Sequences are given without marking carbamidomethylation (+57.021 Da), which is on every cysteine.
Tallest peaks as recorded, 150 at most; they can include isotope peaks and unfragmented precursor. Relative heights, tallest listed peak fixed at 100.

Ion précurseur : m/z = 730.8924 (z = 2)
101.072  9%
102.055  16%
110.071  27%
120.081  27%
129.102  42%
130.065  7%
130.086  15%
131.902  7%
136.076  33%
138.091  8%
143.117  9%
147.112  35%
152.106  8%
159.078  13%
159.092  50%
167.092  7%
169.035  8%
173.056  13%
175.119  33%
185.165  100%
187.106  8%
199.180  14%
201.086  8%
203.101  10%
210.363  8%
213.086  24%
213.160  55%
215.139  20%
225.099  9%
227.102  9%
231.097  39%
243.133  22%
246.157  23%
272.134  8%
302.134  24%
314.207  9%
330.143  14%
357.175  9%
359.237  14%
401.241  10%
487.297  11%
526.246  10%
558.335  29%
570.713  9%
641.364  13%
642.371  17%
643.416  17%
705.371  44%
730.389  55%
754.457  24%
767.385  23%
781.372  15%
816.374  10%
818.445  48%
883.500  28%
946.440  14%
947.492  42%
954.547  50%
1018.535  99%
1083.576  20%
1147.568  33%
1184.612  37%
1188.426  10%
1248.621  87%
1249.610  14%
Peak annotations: imm. Q 101.07, imm. E 102.06, y1 175.12, a2 185.17, int. EA 201.09, int. TE-CO 203.10, int. TE-H2O 213.09, b2 213.16, int. EL-CO 215.14, int. TE 231.10, int. EL 243.13, y2 246.16, int. TEA 302.13, b3 314.21, y3 359.24, y4 487.30, y5 558.34, y6 705.37, y7-CH4SO 754.46, y7 818.45, y8-CH4SO 883.50, y8 947.49, y9 1018.54, y10-CH4SO 1083.58, y10 1147.57, y11 1248.62
Suggested sequence: LVTEAELM(+15.99)AQIAR
Reliability: 99%
Other possibilities: none found
Modifications: oxidation on M8
Mass error: -0.1 ppm
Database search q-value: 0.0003
Observed mass: 1459.770 Da
Order taken from the database: L1-V2

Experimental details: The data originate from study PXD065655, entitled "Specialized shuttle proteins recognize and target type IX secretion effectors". Taxonomy: Flavobacterium johnsoniae. Sample details: strain: CJ1827 (streptomycin-resistant derivative of ATCC 17061); material: cell lysate; medium: Casitone Yeast Extract (CYE); extract: anti-GFP co-immunoprecipitation after DSSO cross-linking. Digestion protease: trypsin. Instrument | Q Exactive Plus. Multiply charged fragments may be listed at their singly charged m/z, since the data were charge-deconvoluted.